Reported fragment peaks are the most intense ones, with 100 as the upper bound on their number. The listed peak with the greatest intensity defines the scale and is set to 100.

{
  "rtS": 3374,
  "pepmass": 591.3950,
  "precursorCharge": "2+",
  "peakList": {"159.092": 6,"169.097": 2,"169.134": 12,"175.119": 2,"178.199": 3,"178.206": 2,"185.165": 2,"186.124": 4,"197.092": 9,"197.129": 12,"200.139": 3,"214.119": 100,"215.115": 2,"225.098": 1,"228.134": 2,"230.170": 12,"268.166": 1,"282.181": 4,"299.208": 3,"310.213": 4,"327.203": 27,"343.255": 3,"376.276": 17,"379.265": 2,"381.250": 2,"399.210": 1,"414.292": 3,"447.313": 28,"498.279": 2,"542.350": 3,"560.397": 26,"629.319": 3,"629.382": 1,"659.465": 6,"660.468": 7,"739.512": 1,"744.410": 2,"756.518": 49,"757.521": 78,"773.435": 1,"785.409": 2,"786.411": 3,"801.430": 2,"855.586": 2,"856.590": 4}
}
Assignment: VNIVPVIAK(+229.16)
How sure: 99%
Alternative assignments: nothing close
Formula: C53[13C]4H101N12[15N]O13 | Monoisotopic mass: 1180.7746 Da | Error: +0.7 ppm | Share of listed intensity explained: 69% | Bond coverage: 7 of 8 | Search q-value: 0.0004 | Stretches of unproven order: V1-N2
Fragment assignments: 376.276 (y(1) +K(+229.16)); 447.313 (y(2) +A); 560.397 (y(3) +I); 659.465 (y(4) +V); 756.518 (y(5) +P); 855.586 (y(6) +V); 214.119 (b(2) +VN); 327.203 (b(3) +I); 197.092 (b(2)-NH3); 186.124 (a(2)); 299.208 (a(3)); 169.134 (int VP-CO); 197.129 (int VP); 200.139 (int NI-CO); 228.134 (int NI); 310.213 (int IVP); 381.250 (int PVIA); 230.170 (intact tag)

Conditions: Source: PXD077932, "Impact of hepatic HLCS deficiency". The analysed material came from Mus musculus. Sample conditions: run type: fraction series; material: liver; genotype: Hlcs floxed; time: 24 h fasted; tmt mix: eGFP-injected control and iCre-injected Hlcs liver knockout; fraction: 7. The enzyme used for digestion was trypsin. Precursors were fragmented using HCD; instrument: Orbitrap Fusion Lumos.